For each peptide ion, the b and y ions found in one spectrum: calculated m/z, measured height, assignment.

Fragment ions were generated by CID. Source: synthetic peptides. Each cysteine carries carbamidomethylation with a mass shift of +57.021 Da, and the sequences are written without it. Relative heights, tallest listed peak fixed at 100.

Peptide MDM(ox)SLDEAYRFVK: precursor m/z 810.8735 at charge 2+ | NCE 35
246.181 2 y2
247.075 1 b2
392.229 3 y6++
393.250 6 y3
394.110 4 b3
481.142 2 b4
514.264 2 y8++
549.351 15 y4
594.226 5 b5
614.322 4 y10++
614.752 15 b10++
687.840 100 y11++
688.286 100 b11++
709.253 17 b6
712.414 14 y5
737.821 8 b12++
745.353 13 y12++
783.451 24 y6
838.296 2 b7
909.333 4 b8
912.494 39 y7
1027.521 21 y8
1072.396 2 b9
1140.605 5 y9
1227.637 7 y10
1228.497 13 b10
1374.672 1 y11
1375.566 8 b11
1474.634 17 b12
1489.699 1 y12

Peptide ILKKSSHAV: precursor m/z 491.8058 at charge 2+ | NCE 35
189.123 4 y2
207.111 1 y4++
227.175 13 b2
242.186 3 b4++
326.182 4 y3
329.218 4 b6++
355.270 5 b3
378.722 54 y7++
397.748 34 b7++
413.214 7 y4
433.266 100 b8++
435.264 34 y8++
483.365 38 b4
500.246 11 y5
570.397 3 b5
628.341 35 y6
657.429 3 b6
756.436 46 y7
794.488 12 b7
865.525 1 b8
869.520 3 y8

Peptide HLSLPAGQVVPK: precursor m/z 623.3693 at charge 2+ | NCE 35
244.166 18 y2
251.150 43 b2
310.182 1 b6++
314.195 1 y6++
338.182 8 b3
343.234 3 y3
398.240 2 y8++
402.722 2 b8++
442.302 2 y4
451.266 18 b4
452.256 8 b9++
454.782 1 y9++
498.298 1 y10++
501.790 2 b10++
548.319 2 b5
550.317 1 b11++
554.840 2 y11++
570.361 1 y5
619.356 1 b6
627.382 1 y6
676.378 1 b7
698.420 2 y7
795.472 71 y8
804.436 5 b8
903.505 7 b9
908.556 17 y9
995.588 100 y10
1002.573 52 b10
1099.626 1 b11
1108.672 11 y11

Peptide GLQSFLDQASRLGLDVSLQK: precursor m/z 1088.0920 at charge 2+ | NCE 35
386.203 1 b4
388.255 6 y3
475.287 23 y4
533.272 1 b5
574.356 51 y5
602.309 2 b11++
608.356 1 y11++
646.356 4 b6
658.852 2 b12++
687.362 2 b13++
689.383 14 y6
707.904 9 y13++
743.904 7 b14++
761.383 9 b7
765.418 3 y14++
801.418 5 b15++
802.467 9 y7
821.960 2 y15++
859.488 24 y8
889.441 3 b8
894.468 2 b17++
895.494 6 y16++
939.010 12 y17++
960.479 6 b9
972.572 19 y9
1015.039 5 b19++
1047.510 5 b10
1059.581 6 y19++
1128.674 9 y10
1203.612 35 b11
1215.706 18 y11
1286.743 15 y12
1316.696 36 b12
1373.717 16 b13
1414.801 49 y13
1486.801 31 b14
1529.828 17 y14
1601.828 100 b15
1642.912 9 y15
1700.897 29 b16
1787.929 9 b17
1789.981 5 y16
1877.013 3 y17
1901.013 19 b18

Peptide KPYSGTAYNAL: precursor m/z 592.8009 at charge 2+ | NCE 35
203.139 5 y2
226.155 4 b2
267.140 1 b5++
317.182 7 y3
353.182 1 b7++
389.218 5 b3
434.714 2 b8++
476.250 3 b4
480.245 10 y4
491.735 17 b9++
527.254 100 b10++
533.272 2 b5
551.282 4 y5
634.320 6 b6
652.330 1 y6
705.357 15 b7
709.352 1 y7
796.384 4 y8
868.420 22 b8
959.447 3 y9
982.463 19 b9
1053.500 10 b10
1056.500 1 y10

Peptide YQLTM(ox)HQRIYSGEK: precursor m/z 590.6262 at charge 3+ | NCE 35
167.092 1 y3++
276.155 1 y2
292.129 16 b2
292.140 16 y5++
333.177 1 y3
395.681 1 b6++
405.213 4 b3
420.209 1 y4
426.732 3 y7++
490.762 5 y8++
537.761 4 b8++
559.291 6 y9++
583.272 2 y5
594.303 1 b9++
632.809 2 y10++
653.296 1 b5
675.835 2 b10++
683.333 29 y11++
696.356 1 y6
719.351 2 b11++
739.875 100 y12++
790.355 3 b6
803.904 10 y13++
812.383 11 b13++
852.457 1 y7
918.414 1 b7
980.516 1 y8
1350.662 1 b10
1365.658 1 y11

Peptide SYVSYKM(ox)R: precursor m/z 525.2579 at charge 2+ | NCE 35
175.119 3 y1
251.103 54 b2
307.160 3 y4++
322.154 8 y2
350.171 28 b3
350.676 28 y5++
400.210 93 y6++
437.203 4 b4
438.202 2 b7++
450.249 18 y3
481.742 12 y7++
600.266 2 b5
613.313 22 y4
700.345 100 y5
728.361 1 b6
799.413 53 y6
875.397 3 b7
962.476 1 y7

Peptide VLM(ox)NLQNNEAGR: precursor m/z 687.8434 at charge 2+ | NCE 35
213.160 2 b2
232.140 15 y2
303.178 21 y3
360.195 5 b3
394.686 1 y7++
432.220 16 y4
451.228 1 y8++
474.238 10 b4
546.263 27 y5
581.767 80 y10++
587.322 42 b5
638.309 20 y11++
660.306 64 y6
715.381 15 b6
788.365 100 y7
829.424 10 b7
901.449 18 y8
943.467 6 b8
1015.492 41 y9
1072.509 10 b9
1143.546 12 b10
1162.527 9 y10
1200.568 3 b11
1275.611 1 y11

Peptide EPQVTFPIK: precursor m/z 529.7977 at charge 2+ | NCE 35
147.113 1 y1
227.103 1 b2
252.663 1 y4++
260.197 1 y2
303.186 1 y5++
355.161 1 b3
357.250 42 y3
416.750 24 y7++
454.230 1 b4
465.276 1 y8++
504.318 67 y4
555.277 1 b5
605.366 100 y5
702.346 1 b6
704.434 18 y6
799.398 1 b7
832.493 3 y7
912.483 1 b8